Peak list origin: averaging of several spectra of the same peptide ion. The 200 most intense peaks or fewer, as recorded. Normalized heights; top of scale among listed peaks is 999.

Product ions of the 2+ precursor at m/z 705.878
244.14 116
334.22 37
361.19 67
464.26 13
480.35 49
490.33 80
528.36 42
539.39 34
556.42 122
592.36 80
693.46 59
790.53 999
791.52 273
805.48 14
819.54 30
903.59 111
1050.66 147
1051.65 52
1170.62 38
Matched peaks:
556.42: y6+
693.46: y7+ +H
790.53: y8+ +P
903.59: y9+ +I
1050.66: y10+ +F
361.19: b4+
539.39: y6-NH3+
244.14: b3-H2O+
490.33: b5-H2O+
480.35: a5+
791.52: y8+ iso1
1051.65: y10+ iso1
Shortlist:
- SSSVFIPHGPGAVR - 90%
Matched intensity: 89%
Residues the ladder does not order: S1-V4, G9-R14

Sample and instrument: The sample derives from Zea mays. Peptides were fragmented with HCD. Fragment masses are of low resolution, good to about 0.5 m/z.